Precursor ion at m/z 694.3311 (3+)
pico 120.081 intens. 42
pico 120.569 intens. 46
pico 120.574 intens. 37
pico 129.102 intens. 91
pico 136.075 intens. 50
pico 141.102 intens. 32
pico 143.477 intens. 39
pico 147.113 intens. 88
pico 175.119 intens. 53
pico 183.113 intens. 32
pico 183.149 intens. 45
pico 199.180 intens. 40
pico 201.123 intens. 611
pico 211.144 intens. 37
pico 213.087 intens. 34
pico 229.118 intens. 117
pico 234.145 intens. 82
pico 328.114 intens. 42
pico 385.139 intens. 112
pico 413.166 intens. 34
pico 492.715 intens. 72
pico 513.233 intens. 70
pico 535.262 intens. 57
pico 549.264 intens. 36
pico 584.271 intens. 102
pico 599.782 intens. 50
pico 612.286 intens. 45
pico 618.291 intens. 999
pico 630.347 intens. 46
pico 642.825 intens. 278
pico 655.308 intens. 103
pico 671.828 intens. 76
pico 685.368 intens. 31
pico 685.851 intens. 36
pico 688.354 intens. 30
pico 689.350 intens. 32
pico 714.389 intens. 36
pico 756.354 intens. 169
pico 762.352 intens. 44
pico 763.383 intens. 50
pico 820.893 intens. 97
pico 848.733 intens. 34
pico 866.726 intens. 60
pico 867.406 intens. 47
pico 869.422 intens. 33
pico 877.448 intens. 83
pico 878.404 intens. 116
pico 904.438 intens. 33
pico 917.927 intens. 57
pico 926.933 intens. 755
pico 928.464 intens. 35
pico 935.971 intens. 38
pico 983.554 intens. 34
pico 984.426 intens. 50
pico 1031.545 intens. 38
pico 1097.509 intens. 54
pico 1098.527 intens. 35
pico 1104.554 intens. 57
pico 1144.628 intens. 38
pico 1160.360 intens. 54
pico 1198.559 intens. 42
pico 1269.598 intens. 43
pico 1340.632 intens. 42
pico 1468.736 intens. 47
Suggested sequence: DIPDDEIEREITAAKC(triox)SK - 90%
PTMs: trioxidation on C16
Formula: C84H141N23O36S
Calculated monoisotopic mass: 2079.9630 Da
Share of listed intensity explained: 64%
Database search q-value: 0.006
Protein match: Condensin complex subunit dpy-26 (dpy-26, G5EGE9)
Protein positions: 796-813
Precursor neutral mass: 2079.971 Da
Order taken from the database: D1-I2, E6-I11
Peaks accounted for:
- y16 3+, 618.291
- y16 2+, 926.933
- a2, 201.123
- y7, 756.354
- b2, 229.118
- y15 2+, 878.404
- y3, 385.139
- y6, 655.308
- y5, 584.271
- y14 2+, 820.893
- y1-H2O, 129.102
- y1, 147.113
- y2, 234.145
- y4, 513.233
- y16-H2O 2+, 917.927
- y13 2+, 763.383
- internal-IP-CO, 183.149
- internal-PDD, 328.114
- internal-IP, 211.144
- internal-PD, 213.087

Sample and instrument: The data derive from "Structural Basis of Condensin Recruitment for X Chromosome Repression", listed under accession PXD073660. Sample species: Caenorhabditis elegans. Proteins were digested with trypsin. Tandem mass spectra were obtained on Orbitrap Ascend.